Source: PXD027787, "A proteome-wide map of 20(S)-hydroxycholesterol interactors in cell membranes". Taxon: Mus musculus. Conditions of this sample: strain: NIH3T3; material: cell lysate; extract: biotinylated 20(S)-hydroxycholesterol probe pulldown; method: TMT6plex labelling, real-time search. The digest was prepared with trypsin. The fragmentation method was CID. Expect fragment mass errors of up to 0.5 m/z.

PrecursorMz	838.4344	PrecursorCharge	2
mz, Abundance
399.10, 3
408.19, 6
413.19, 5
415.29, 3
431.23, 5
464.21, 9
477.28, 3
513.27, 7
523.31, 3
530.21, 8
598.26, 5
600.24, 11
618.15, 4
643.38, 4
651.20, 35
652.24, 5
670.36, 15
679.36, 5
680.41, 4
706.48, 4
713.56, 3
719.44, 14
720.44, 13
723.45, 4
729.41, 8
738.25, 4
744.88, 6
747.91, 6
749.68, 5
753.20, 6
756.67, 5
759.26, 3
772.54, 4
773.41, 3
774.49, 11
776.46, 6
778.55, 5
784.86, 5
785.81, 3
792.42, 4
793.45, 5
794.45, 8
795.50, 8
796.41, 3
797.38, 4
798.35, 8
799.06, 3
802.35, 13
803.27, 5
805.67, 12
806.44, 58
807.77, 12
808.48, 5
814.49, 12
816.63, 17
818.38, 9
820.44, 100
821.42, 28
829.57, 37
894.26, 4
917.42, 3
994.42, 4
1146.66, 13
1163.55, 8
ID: [+229.1629]-ANDINYQDQIPR
Assignment confidence: 90%
PTMs: a TMT 6/10/11-plex tag on the N-terminus; Calculated mass: 1674.8528 Da; Precursor mass error: +0.8 ppm; Bond coverage: 4 of 11; Precursor neutral mass: 1674.854 Da; Order not fixed by the main ion series: A1-N2, N5-D8, Q9-R12
Peak annotations: 829.57: prec-H2O²⁺; 1146.66: y9; 530.21: b3; 729.41: a5; 1163.55: b8; 643.38: b4; 415.29: b2